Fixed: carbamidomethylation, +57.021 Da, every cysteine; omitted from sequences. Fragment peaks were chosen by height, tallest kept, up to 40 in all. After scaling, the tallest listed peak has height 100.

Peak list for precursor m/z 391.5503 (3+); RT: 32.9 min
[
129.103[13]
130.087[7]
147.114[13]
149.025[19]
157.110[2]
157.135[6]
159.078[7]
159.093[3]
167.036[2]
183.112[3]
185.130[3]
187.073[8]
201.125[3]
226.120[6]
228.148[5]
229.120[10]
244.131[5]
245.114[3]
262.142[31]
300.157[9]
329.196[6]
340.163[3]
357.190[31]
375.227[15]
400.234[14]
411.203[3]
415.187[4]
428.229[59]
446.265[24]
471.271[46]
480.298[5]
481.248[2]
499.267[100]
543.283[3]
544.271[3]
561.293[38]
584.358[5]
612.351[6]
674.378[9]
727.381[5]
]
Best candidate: RAEAALDALDK (very high)
Formula: C49H85N15O18
Bonds covered: 9 of 10
Protein's organism: Homo sapiens
Residues the ladder does not order: R1-A2
Annotated peaks:
[
129.103[13] <y1-H2O>
130.087[7] <y1-NH3>
147.114[13] <y1>
149.025[19] <?>
157.110[2] <?>
157.135[6] <int(AL-CO)>
159.078[7] <int(DA-CO)>
159.093[3] <?>
167.036[2] <?>
183.112[3] <?>
185.130[3] <int(AL)>
187.073[8] <int(DA)>
201.125[3] <int(LD-CO)>
226.120[6] <?>
228.148[5] <b2>
229.120[10] <int(LD)>
244.131[5] <y2-H2O>
245.114[3] <y2-NH3>
262.142[31] <y2>
300.157[9] <int(ALD)>
329.196[6] <a3>
340.163[3] <b3-NH3>
357.190[31] <b3>
375.227[15] <y3>
400.234[14] <a4>
411.203[3] <b4-NH3>
415.187[4] <int(DALD)>
428.229[59] <b4>
446.265[24] <y4>
471.271[46] <a5>
480.298[5] <?>
481.248[2] <?>
499.267[100] <b5>
543.283[3] <y5-H2O>
544.271[3] <y5-NH3>
561.293[38] <y5>
584.358[5] <a6>
612.351[6] <b6>
674.378[9] <y6>
727.381[5] <b7>
]

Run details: The sample derives from Homo sapiens. Digest: trypsin. Method used for fragmentation: HCD.